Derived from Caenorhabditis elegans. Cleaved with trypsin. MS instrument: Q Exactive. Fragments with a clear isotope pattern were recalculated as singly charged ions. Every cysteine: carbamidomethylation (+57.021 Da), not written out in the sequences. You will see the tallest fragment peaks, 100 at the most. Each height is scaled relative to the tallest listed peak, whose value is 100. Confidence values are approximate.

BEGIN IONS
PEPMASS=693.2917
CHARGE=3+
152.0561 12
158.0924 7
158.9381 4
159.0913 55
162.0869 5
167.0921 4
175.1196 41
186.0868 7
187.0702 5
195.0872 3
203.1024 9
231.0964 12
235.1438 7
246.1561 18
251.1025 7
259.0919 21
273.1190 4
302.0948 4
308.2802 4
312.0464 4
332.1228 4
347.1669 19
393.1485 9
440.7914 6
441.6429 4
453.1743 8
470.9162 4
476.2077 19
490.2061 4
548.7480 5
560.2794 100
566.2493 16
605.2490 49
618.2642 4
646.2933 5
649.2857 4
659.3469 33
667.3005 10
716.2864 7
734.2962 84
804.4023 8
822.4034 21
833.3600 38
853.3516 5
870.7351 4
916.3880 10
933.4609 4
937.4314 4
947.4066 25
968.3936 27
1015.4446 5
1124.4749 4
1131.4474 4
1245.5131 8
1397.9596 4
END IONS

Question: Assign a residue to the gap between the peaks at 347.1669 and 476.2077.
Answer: Difference 129.0408, in line with glutamate (E) (residue mass 129.0426).

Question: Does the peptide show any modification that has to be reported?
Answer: No modifications to list.

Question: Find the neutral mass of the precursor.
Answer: By the relation M = (m/z − 1.00728) × 3, M is 2076.853 Da.

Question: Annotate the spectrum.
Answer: 158.0924 -> y1-NH3, 167.0921 -> a2, 175.1196 -> y1, 187.0702 -> internal-GE, 195.0872 -> b2, 231.0964 -> internal-EE-CO, 259.0919 -> internal-EE, 273.1190 -> y2-NH3, 302.0948 -> internal-GED, 347.1669 -> y3, 453.1743 -> b4, 476.2077 -> y4, 566.2493 -> b5, 605.2490 -> y5, 649.2857 -> b6-H2O, 667.3005 -> b6, 716.2864 -> y6-H2O, 734.2962 -> y6, 833.3600 -> y7, 853.3516 -> b8, 947.4066 -> y8, 968.3936 -> b9, 1131.4474 -> b10, 1245.5131 -> b11

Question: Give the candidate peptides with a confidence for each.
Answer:
1. GHEELTGEDYNVEEEGDR | near certain, 99%

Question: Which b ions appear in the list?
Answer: b2, b4, b5, b6, b8, b9, b10 and b11.

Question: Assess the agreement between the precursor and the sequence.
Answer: Expected m/z 693.2909; deviation +1.2 ppm.

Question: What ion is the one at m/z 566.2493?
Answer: You are looking at b5 at m/z 566.2493, which corresponds to the first 5 residues (GHEEL), charge 1+.